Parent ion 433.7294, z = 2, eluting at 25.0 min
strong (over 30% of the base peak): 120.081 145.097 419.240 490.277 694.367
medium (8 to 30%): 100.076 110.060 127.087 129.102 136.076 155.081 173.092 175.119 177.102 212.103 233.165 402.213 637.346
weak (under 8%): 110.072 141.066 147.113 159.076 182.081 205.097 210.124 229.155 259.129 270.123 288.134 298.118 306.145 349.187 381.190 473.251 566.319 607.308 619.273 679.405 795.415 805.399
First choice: ATGFAPFR
P(correct): 99%
Calculated mass: 865.4446 Da
Precursor mass error: -0.4 ppm
Explained intensity: 74%
Backbone bonds with an ion: 6 of 7
Precursor neutral mass: 865.444 Da
Peptide ends: one end was not made by the enzyme
Stretches of unproven order: P6-F7
Peak assignments: 694.367 is y6 | 419.240 is y3 | 490.277 is y4 | 120.081 is imm F | 145.097 is a2 | 173.092 is b2 | 637.346 is y5 | 175.119 is y1 | 402.213 is y3-NH3 | 212.103 is b3-H2O | 177.102 is int. GF-CO | 155.081 is b2-H2O | 205.097 is int. GF | 159.076 is int. TG | 795.415 is y7 | 306.145 is int. TGF | 473.251 is y4-NH3 | 288.134 is int. TGF-H2O | 141.066 is int. TG-H2O

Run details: The sample comes from Legionella pneumophila. The proteins had been digested by trypsin. Setup: Q Exactive, HCD.